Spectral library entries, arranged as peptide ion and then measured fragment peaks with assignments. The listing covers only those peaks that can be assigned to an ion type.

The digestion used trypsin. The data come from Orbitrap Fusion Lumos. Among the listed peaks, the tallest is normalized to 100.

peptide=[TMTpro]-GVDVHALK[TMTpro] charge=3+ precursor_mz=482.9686
110.071=55 [Imm-H]
209.103=7 [int(HA)]
209.139=3 [int(VH-CO)]
237.134=10 [int(VH)]
305.213=5 [tag ion]
308.171=6 [int(VHA)]
362.236=4 [b1]
386.753=15 [y4(2+)]
406.732=28 [b5(2+)]
433.310=2 [a2]
436.287=3 [y5(2+)]
442.251=9 [b6(2+)]
451.320=37 [y1]
461.304=8 [b2]
564.404=41 [y2]
576.331=100 [b3]
635.441=49 [y3]
647.405=8 [a4]
675.399=77 [b4]
772.498=6 [y4]
812.455=4 [b5]
883.495=2 [b6]
Est. probability: 99%

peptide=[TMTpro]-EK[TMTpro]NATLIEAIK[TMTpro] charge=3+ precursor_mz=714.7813
305.214=17 [tag ion]
451.319=100 [y1]
490.804=12 [b3(2+)]
526.323=18 [b4(2+)]
564.403=24 [y2]
576.847=53 [b5(2+)]
633.389=52 [b6(2+)]
635.440=27 [y3]
689.931=30 [b7(2+)]
754.452=25 [b8(2+)]
754.952=31 [b8(2+) M+1]
764.482=30 [y4]
789.968=21 [b9(2+)]
790.470=29 [b9(2+) M+1]
877.562=16 [y5]
Est. probability: 99%